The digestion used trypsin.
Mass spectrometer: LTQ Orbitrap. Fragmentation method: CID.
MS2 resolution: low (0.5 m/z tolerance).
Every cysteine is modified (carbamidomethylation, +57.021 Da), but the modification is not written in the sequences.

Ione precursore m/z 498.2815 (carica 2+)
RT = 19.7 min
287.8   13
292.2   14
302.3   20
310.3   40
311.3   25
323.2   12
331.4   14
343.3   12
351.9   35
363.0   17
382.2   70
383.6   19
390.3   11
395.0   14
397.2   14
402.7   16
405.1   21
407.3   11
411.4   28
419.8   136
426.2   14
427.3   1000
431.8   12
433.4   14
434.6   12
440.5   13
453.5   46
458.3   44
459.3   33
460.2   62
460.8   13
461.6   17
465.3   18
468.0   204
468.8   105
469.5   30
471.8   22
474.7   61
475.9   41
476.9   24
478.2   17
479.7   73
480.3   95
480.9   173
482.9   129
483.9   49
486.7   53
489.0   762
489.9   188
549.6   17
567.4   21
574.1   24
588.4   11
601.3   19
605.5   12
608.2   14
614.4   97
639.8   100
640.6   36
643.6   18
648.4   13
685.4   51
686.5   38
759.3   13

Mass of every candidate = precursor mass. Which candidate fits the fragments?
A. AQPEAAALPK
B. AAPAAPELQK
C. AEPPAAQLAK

B
Counting the matched b and y ions gives 1 for A, 8 for B and 4 for C.

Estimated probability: 85%
What each peak is: b5 (382.2), y8++ (427.3), precursor-H2O++ (489.0), y5 (614.4), y6 (685.4)